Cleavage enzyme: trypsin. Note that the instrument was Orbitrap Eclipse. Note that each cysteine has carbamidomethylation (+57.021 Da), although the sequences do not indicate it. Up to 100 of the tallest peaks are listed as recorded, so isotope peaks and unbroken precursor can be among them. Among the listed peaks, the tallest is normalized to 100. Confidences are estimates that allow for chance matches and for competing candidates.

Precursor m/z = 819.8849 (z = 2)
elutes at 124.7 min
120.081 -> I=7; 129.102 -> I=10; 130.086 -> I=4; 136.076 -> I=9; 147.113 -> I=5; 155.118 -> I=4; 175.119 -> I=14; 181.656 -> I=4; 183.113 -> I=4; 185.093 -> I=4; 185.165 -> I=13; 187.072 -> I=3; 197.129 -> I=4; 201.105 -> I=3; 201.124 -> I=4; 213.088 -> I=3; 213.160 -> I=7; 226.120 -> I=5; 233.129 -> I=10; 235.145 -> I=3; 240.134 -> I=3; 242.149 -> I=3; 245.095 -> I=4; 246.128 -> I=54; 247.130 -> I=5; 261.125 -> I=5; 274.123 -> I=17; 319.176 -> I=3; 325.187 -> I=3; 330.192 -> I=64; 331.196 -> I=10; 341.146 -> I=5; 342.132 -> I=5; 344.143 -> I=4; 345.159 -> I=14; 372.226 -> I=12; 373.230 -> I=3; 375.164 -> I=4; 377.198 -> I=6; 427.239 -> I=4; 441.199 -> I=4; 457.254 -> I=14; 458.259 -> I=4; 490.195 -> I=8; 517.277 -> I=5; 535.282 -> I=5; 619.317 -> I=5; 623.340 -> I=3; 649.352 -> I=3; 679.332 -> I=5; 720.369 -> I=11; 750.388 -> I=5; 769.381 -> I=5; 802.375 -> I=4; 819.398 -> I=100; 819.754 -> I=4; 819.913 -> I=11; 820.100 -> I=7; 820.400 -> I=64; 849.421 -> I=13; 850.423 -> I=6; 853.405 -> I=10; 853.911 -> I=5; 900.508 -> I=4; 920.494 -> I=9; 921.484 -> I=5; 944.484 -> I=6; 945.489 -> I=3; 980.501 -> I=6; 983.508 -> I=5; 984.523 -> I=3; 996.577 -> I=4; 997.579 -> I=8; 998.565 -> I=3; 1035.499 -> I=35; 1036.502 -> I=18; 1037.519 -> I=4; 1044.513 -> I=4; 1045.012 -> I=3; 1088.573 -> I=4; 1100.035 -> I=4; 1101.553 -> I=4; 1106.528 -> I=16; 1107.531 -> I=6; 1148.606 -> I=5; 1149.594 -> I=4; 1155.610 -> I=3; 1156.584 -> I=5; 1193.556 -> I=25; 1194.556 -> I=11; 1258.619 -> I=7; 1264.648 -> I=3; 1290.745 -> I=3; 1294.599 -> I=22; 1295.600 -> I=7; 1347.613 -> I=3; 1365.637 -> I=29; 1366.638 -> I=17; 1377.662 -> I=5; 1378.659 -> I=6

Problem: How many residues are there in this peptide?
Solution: 14 amino acid residues.

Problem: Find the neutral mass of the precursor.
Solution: 1637.755 Da, calculated as (m/z − 1.00728) × 2.

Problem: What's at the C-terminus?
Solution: Arginine, i.e. R.

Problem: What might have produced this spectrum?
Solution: CIATSAWETLEAMR
Match confidence: 99%

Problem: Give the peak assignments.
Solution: 246.128: a2; 1035.499: y8; 1365.637: y12; 1193.556: y10; 1294.599: y11; 1036.502: y8 13C; 274.123: b2; 1366.638: y12 13C; 1106.528: y9; 175.119: y1; 345.159: b3; 849.421: y7; 1194.556: y10 13C; 720.369: y6; 1295.600: y11 13C; 1107.531: y9 13C; 377.198: y3; 850.423: y7 13C; 619.317: y5; 247.130: a2 13C; 1347.613: y12-H2O

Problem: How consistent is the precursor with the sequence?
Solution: The calculated m/z comes out at 819.8844, for an error of +0.7 ppm.

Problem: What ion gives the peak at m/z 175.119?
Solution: The m/z 175.119 peak is y1, meaning the last residue (R), charge 1+.

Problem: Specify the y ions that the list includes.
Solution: y1, y3, y5, y6, y7, y8, y9, y10, y11 and y12.

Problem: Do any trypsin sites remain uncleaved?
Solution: No, none.